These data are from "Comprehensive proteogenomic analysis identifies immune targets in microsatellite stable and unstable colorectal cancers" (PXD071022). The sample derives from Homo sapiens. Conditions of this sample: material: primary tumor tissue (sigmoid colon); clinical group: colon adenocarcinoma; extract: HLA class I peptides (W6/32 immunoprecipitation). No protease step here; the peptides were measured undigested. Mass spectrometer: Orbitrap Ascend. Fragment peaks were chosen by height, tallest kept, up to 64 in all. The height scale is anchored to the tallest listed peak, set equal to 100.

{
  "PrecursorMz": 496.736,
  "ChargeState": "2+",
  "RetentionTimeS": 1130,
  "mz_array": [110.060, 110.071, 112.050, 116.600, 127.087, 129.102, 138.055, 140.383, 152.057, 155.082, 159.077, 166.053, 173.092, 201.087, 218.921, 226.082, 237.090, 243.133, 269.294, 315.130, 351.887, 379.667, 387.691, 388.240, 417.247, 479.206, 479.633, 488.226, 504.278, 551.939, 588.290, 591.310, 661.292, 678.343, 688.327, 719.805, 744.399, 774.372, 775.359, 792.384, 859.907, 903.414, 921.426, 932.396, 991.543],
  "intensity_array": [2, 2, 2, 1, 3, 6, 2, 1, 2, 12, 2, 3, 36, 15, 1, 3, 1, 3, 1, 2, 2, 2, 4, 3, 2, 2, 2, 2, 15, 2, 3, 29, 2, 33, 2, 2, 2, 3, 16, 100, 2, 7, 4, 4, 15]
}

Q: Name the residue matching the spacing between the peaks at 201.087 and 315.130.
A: The residue matching the gap of 114.043 is asparagine (N), residue mass 114.043.

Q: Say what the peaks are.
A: 173.092 a2, 201.087 b2, 243.133 y2-H2O, 315.130 b3, 387.691 y7-H2O^2, 417.247 y3, 488.226 parent-NH3^2, 504.278 y4, 591.310 y5, 678.343 y6, 774.372 y7-H2O, 775.359 y7-NH3, 792.384 y7, 903.414 y8-H2O, 921.426 y8

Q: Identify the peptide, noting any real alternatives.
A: AENSSSREL
Match confidence: 99%
Other contenders: none close

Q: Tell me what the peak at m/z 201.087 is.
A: The ion b2 accounts for m/z 201.087: the first 2 residues (AE), charge 1+.

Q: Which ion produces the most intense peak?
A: The peak at m/z 792.384 is y7: the last 7 residues (NSSSREL), charge 1+.

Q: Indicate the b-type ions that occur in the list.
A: b2 and b3.